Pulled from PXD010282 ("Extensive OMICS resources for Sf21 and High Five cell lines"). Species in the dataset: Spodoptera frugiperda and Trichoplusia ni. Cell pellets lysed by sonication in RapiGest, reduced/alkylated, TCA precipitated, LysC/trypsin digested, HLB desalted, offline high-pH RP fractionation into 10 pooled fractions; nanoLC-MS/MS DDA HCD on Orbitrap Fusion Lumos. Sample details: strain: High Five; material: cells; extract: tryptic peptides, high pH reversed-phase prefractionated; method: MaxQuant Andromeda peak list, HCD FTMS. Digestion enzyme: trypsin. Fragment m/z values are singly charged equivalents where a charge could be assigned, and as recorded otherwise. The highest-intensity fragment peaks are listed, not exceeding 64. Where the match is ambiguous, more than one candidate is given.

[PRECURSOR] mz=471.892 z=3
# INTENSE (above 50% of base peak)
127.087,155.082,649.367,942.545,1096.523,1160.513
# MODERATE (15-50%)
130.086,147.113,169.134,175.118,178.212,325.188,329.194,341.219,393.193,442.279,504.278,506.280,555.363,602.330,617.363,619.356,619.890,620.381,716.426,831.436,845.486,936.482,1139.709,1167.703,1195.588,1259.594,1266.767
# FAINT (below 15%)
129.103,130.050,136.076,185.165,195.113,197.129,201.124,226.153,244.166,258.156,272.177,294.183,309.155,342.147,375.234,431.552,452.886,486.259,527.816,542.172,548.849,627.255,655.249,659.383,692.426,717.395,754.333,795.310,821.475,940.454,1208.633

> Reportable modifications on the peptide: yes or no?
Yes, the peptide carries carbamidomethylation on C4 and oxidation on M11.

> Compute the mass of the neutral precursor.
1412.654 Da, which is the difference m/z − 1.00728 multiplied by 3.

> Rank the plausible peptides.
GPVC(cam)DEHLLAM(ox)R, firm

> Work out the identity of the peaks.
127.087 is a2; 155.082 is b2; 175.118 is y1; 226.153 is a3; 258.156 is y2-CH4SO; 329.194 is y3-CH4SO; 393.193 is y3; 442.279 is y4-CH4SO; 452.886 is y11(3+); 506.280 is y4; 555.363 is y5-CH4SO; 602.330 is y5-NH3; 619.356 is y5; 692.426 is y6-CH4SO; 795.310 is b7; 1096.523 is y9-CH4SO; 1160.513 is y9; 1195.588 is y10-CH4SO; 1259.594 is y10